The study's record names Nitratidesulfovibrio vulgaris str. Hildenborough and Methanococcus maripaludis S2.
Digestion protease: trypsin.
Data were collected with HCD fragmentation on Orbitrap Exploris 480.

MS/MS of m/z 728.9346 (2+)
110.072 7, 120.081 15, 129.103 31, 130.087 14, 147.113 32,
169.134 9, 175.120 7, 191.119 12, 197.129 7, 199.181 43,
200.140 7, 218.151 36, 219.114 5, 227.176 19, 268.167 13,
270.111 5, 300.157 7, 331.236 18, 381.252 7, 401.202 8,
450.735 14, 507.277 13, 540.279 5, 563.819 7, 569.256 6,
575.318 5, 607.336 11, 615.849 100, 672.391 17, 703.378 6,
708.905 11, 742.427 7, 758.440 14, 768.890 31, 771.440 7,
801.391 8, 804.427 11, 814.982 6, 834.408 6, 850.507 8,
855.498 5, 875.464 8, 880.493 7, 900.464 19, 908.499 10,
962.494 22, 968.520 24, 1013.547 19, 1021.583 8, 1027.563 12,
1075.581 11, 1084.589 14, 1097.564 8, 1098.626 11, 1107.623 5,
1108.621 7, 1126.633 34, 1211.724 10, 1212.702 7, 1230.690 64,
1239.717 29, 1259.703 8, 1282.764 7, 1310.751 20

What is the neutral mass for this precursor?
The neutral mass is 1455.855 Da, from (m/z − 1.00728) × 2.

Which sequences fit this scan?
ILPGDRVEFVLAK
Assignment confidence: 99%

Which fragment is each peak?
120.081: Imm-F
129.103: y1-H2O
130.087: y1-NH3
147.113: y1
199.181: a2
200.140: y2-H2O
218.151: y2
227.176: b2
268.167: LPG internal
270.111: PGD internal
331.236: y3
381.252: b4
563.819: b10(2+)
607.336: y11-NH3(2+)
615.849: y11(2+)
672.391: y12(2+)
880.493: b8
1027.563: b9
1108.621: b10-H2O
1126.633: b10
1211.724: a11
1230.690: y11
1239.717: b11
1282.764: a12
1310.751: b12
Probably mixed in: ATEATPRPVALLSATQEASLR (3+, m/z 728.07): y1 175.120, y5 575.318, y6 703.378, y7 804.427, y8 875.464, y9 962.494, y10 1075.581, b11 1107.623, y12 1259.703